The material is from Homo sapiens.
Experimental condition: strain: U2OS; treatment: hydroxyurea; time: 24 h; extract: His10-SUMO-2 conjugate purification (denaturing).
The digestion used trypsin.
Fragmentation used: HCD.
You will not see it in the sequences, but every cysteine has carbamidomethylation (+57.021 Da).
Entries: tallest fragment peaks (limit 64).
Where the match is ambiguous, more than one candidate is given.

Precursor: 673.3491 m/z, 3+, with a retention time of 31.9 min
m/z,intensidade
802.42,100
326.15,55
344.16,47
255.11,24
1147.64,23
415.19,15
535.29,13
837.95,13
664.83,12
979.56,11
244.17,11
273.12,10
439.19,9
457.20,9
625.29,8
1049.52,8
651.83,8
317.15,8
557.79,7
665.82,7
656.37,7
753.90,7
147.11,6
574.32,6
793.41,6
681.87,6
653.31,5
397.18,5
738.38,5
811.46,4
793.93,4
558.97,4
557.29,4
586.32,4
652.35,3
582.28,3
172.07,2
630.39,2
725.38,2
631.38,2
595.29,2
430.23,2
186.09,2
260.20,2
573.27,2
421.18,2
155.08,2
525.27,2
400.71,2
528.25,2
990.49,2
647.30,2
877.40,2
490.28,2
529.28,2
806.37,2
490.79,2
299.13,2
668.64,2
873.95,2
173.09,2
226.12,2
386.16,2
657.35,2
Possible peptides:
- (carb)-GATAAPGSGSAPAPAPKPEAAAK, probability 99%
Mods: carbamylation on the N-terminus | Chemical formula: C86H140N26O30 | Calculated mass: 2017.0229 Da | Share of listed intensity explained: 69% | Backbone bonds with an ion: 12 of 22 | Organism: Homo sapiens | Measured neutral mass: 2017.025 Da
Identified fragments:
ion	m/z
y1	147.11
int. PG	155.08
b2	172.07
int. AT	173.09
int. APG	226.12
b3-H2O	255.11
b3	273.12
int. PGSG	299.13
b4-H2O	326.15
b4	344.16
int. PGSGS	386.16
b5-H2O	397.18
b5	415.19
int. PGSGSA	457.20
y10(2+)	490.28
y12(2+)	574.32
y6	586.32
y15(2+)	681.87
y16(2+)	725.38
y17(2+)	753.90
y18-H2O(2+)	793.41
y18(2+)	802.42
y8	811.46
y19(2+)	837.95
y10	979.56
y12	1147.64